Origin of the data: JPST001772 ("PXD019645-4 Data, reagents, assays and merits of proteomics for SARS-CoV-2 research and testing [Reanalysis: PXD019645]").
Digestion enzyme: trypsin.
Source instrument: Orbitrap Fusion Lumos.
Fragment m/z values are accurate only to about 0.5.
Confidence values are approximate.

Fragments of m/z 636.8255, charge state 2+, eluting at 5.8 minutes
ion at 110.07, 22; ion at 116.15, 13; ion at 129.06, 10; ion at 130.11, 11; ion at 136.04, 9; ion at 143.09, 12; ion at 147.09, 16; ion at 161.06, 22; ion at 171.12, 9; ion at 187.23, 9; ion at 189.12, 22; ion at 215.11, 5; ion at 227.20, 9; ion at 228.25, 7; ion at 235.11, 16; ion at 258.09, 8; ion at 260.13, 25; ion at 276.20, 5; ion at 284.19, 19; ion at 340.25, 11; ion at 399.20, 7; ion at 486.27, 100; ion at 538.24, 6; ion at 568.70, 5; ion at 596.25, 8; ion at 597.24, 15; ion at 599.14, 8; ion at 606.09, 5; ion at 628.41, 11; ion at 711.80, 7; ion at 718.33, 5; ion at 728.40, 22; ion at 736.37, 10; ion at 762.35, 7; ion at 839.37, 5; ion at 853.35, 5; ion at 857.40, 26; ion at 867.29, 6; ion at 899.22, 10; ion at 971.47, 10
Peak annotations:
y1 +K 147.09
y2 +I 260.13
y4 +PE 486.27
y6 +NQ 728.40
y7 +E 857.40
y8 +N 971.47
b2 +ST 189.12
y1-H2O 129.06
y1-NH3 130.11
y5-H2O 596.25
y5-NH3 597.24
y7-H2O 839.37
b2-H2O 171.12
b3-H2O 284.19
b4-NH3 399.20
b8-NH3 867.29
a2 161.06
Best hit: STLNENQPEIK - 0.99
Chemical formula: C53H89N15O21
Mass error: +0.6 ppm